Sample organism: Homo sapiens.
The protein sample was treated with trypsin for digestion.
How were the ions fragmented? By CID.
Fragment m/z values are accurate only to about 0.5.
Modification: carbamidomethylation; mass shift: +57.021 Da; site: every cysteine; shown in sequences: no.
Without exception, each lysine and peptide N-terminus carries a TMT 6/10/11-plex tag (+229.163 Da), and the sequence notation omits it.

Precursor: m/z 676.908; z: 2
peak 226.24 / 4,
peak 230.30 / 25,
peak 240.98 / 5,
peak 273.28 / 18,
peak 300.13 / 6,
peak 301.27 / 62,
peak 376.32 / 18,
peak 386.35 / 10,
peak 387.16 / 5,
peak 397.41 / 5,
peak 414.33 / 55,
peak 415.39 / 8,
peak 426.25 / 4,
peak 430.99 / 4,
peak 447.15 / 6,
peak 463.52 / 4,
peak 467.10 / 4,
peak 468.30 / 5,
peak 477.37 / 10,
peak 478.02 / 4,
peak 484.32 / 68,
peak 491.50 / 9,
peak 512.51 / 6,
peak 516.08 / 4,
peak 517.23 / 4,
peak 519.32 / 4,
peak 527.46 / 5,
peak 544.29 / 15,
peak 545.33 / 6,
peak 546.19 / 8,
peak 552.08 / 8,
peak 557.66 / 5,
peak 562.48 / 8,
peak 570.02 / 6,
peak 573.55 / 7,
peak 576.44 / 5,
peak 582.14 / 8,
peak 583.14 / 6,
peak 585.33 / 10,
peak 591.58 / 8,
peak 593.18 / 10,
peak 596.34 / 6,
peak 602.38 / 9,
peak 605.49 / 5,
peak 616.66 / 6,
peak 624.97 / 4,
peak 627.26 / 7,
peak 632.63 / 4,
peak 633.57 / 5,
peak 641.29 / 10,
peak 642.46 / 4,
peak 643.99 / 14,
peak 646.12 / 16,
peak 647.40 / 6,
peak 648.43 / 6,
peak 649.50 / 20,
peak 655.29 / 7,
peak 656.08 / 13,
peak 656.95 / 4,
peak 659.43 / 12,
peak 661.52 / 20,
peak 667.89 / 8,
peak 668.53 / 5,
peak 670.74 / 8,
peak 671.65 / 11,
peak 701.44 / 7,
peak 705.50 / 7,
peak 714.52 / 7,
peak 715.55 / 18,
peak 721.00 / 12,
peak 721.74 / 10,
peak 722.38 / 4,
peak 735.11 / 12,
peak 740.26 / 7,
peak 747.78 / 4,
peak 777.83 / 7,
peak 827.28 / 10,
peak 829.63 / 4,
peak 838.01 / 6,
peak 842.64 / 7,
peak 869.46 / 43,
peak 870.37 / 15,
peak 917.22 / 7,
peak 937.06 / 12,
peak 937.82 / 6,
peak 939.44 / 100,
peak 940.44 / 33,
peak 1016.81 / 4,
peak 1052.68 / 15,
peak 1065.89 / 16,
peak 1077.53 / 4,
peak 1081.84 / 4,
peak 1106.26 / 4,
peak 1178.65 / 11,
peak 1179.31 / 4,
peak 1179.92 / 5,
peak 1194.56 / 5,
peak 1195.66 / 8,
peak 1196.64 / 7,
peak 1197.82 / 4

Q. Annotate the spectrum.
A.
484.32 y4
939.44 y9
1052.68 y10 +L
301.27 b1 +A
414.33 b2 +L
869.46 b7
1178.65 b10 +PVI
596.34 y5-NH3
722.38 b6-H2O
273.28 a1
386.35 a2 or y7^2
667.89 parent-H2O^2
415.39 b2 isotope
870.37 b7 isotope
940.44 y9 isotope

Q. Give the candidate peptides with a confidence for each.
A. ALPAASEPVIR
Assignment confidence: secure

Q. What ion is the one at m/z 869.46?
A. The identity of the m/z 869.46 peak is b7: the first 7 residues (ALPAASE), charge 1+.

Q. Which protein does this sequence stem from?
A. Reticulon-4 (RTN4, Q9NQC3), residues 191 to 201.